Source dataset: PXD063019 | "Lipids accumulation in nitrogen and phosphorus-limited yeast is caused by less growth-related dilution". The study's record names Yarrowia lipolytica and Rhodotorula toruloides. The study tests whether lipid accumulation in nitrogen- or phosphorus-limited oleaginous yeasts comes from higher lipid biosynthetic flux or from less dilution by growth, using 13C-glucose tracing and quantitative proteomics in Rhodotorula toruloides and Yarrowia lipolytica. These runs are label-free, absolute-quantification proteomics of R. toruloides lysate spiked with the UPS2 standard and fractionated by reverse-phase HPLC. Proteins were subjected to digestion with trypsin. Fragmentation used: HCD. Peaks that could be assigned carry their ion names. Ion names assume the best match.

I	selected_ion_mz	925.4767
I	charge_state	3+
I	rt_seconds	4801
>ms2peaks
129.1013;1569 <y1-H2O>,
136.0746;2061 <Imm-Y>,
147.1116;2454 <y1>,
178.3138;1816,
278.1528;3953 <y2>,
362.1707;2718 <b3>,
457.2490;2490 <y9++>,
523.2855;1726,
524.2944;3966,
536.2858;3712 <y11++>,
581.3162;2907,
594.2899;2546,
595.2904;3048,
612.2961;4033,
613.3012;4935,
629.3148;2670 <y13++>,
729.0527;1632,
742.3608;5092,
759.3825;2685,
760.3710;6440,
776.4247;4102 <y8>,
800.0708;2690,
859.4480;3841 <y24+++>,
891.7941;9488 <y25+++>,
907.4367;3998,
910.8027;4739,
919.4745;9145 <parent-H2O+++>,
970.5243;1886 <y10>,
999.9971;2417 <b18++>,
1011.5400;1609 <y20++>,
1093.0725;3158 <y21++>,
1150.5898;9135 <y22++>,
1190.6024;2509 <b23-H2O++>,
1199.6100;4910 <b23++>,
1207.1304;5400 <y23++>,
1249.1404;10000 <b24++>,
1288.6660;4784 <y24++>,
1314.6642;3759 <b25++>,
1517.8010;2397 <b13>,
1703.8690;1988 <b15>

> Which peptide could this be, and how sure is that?
TPYIDYLRPIVADADTGHGGLTAVMK (prob. 99%)